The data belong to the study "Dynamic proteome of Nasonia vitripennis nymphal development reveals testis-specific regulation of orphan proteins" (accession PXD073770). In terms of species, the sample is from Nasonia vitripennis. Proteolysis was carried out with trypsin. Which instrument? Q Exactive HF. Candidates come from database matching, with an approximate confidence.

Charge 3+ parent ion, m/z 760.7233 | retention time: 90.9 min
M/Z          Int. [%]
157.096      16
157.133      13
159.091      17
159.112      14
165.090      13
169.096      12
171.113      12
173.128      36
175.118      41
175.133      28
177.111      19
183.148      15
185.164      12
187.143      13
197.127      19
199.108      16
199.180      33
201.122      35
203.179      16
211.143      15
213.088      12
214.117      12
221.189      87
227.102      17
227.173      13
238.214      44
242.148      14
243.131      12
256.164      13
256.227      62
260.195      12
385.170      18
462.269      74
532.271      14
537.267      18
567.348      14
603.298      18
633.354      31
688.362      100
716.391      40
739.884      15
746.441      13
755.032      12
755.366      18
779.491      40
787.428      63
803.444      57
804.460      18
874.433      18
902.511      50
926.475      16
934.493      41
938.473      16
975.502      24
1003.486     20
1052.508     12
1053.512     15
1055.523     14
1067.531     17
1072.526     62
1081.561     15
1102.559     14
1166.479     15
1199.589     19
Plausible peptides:
1. FAGSPEHVINFFFALAEEVR | 90%
PTMs: none
Molecular formula: C108H154N26O29
Calculated mass: 2279.1375 Da
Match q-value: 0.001
Neutral mass: 2279.148 Da
Peak assignments: 175.118 = y(1), 532.271 = y(4), 603.298 = y(5), 716.391 = y(6), 787.428 = y(7), 934.493 = y(8), 1081.561 = y(9), 938.473 = b(9), 1052.508 = b(10), 1199.589 = b(11), 1053.512 = b(19) 2+, 755.032 = precursor-NH3 3+, 755.366 = precursor-NH3 3+ M+1